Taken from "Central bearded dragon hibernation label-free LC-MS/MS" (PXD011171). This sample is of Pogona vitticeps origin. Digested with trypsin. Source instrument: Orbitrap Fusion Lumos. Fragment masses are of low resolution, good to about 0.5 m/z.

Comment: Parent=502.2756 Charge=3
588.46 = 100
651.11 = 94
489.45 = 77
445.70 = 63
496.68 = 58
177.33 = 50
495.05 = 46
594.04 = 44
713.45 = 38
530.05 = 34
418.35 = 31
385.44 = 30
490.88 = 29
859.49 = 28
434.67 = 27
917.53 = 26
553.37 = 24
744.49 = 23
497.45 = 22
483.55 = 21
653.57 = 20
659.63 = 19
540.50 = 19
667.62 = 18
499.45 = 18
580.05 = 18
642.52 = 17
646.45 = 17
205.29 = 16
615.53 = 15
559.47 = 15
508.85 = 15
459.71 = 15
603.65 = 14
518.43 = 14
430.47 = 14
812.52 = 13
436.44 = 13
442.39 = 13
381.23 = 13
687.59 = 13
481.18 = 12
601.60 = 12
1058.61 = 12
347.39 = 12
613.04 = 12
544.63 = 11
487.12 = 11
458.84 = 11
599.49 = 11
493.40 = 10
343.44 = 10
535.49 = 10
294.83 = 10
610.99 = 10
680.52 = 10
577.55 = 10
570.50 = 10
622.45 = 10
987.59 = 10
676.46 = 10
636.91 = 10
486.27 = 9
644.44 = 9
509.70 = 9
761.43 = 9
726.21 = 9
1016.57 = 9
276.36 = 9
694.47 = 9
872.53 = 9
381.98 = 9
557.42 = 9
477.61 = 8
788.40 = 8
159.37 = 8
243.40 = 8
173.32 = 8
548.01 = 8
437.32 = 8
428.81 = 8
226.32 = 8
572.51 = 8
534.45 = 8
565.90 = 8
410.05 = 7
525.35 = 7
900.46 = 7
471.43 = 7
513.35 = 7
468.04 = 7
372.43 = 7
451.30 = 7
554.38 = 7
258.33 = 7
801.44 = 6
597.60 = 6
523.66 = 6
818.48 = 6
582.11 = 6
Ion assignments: 276.36 = y2 +EK | 347.39 = y3 +A | 418.35 = y4 +A | 489.45 = y5 +A | 588.46 = y6 +V | 744.49 = y8 +GV | 859.49 = y9 +D | 430.47 = y9^2 | 987.59 = y10 +K | 1058.61 = y11 +A | 530.05 = y11^2 | 594.04 = y12^2 +K | 651.11 = y13^2 +N | 518.43 = b5 | 646.45 = b6 +K | 761.43 = b7 +D | 818.48 = b8 +G | 410.05 = b8^2 | 917.53 = b9 +V | 1016.57 = b10 +V | 508.85 = b10^2 | 544.63 = b11^2 +A | 580.05 = b12^2 +A | 615.53 = b13^2 +A | 471.43 = y5-H2O | 372.43 = b7-H2O^2 | 801.44 = b8-NH3 | 535.49 = b11-H2O^2 | 496.68 = precursor-H2O^3
Peptide: GFNKAKDGVVAAAEK
Estimated confidence: high
PTMs: none | Precursor mass error: +0.3 ppm | Intensity explained: 42% | Bonds covered: 12 of 14 | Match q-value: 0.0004 | Source protein: Alpha-synuclein (SNCA, A0A6J0U1H5) | Neutral mass: 1503.805 Da | Order not shown by the fragments: G1-F2, E14-K15